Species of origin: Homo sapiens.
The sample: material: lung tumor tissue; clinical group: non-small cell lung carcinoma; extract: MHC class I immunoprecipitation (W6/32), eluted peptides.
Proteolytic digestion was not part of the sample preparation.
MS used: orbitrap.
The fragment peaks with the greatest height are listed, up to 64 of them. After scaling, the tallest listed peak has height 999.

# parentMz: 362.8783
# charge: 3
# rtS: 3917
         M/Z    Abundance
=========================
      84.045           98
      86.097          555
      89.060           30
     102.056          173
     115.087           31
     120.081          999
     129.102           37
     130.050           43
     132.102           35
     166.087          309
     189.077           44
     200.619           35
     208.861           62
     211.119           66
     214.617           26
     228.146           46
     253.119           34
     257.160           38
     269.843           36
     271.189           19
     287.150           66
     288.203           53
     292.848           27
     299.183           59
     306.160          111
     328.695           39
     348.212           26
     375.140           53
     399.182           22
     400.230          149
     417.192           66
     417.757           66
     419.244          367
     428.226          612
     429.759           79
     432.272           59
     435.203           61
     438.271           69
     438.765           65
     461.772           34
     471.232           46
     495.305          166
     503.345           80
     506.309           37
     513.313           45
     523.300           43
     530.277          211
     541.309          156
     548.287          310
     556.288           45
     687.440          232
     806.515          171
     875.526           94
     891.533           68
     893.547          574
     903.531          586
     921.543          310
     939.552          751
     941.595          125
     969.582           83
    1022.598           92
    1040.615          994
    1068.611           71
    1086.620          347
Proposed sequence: FRKVRFSF
Est. probability: 0.99
Alternatives: none in contention
Modified residues: none; Precursor error: -0.3 ppm; Share of listed intensity explained: 42%; Bonds covered: 6 of 7; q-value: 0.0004; Protein match: Caspase-1 (CASP1, P29466); Residues: 370-377; Organism: Homo sapiens
Fragment annotation: y1 +F at 166.087 | y2 +S at 253.119 | y4 +RF at 556.288 | y7 +RKV at 939.552 | b3 +FRK at 432.272 | b5 +VR at 687.440 | b6^2 +F at 417.757 | b7 +S at 921.543 | y7-NH3^2 at 461.772 | b2-NH3 at 287.150 | b7-H2O at 903.531 | a7 at 893.547 | parent at 1086.620 | F immonium at 120.081